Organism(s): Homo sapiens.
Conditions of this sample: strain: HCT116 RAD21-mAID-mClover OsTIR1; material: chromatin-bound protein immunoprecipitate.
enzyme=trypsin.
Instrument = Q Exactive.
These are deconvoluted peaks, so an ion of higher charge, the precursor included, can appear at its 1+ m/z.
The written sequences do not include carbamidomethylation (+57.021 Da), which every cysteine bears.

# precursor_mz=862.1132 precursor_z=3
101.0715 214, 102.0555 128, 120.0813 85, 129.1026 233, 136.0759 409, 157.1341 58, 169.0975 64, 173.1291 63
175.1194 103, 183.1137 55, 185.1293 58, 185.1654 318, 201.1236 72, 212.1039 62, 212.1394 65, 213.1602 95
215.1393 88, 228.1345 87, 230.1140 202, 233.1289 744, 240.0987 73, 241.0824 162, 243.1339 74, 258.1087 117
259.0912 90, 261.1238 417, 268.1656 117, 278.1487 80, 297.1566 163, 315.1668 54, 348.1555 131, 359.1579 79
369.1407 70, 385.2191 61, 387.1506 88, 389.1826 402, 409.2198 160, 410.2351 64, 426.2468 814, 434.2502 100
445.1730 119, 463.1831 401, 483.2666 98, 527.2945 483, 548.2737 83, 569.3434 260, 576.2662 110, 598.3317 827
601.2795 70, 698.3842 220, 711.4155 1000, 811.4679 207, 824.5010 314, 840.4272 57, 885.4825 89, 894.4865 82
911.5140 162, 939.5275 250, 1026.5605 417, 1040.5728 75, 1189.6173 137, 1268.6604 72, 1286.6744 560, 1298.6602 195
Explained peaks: 711.4155 -> y7, 598.3317 -> y6, 426.2468 -> y4, 233.1289 -> PY-28 internal, 1286.6744 -> y12, 527.2945 -> y5, 261.1238 -> PY internal, 1026.5605 -> y10, 136.0759 -> immonium Y, 463.1831 -> PYSD internal, 824.5010 -> y8, 569.3434 -> b5, 939.5275 -> y9, 698.3842 -> b6, 101.0715 -> immonium Q, 811.4679 -> b7, 230.1140 -> TQ internal, 1298.6602 -> b11, 241.0824 -> EE-18 internal, 409.2198 -> y4-17, 1189.6173 -> y11, 348.1555 -> PYS internal, 102.0555 -> immonium E, 258.1087 -> QE internal, 576.2662 -> PYSDI internal, 175.1194 -> y1, 259.0912 -> EE internal, 215.1393 -> LT internal, 387.1506 -> QEE internal, 359.1579 -> TQE internal, 1040.5728 -> b9, 243.1339 -> IE internal, 240.0987 -> QE-18 internal, 1268.6604 -> y12-18, 369.1407 -> QEE-18 internal, 212.1039 -> TQ-18 internal, 385.2191 -> b3, 185.1293 -> AI internal, 157.1341 -> AI-28 internal
Leading candidate: KQQAIELTQEEPYSDIIATPGPR, probability 0.99
Mass error: -0.1 ppm
Intensity explained: 78%
From protein: Double-strand-break repair protein rad21 homolog (RAD21, O60216)
Position in protein: 605-627
Measured neutral mass: 2583.318 Da
Stretches of unproven order: K1-Q3, A4-I5, T8-Q9, P20-P22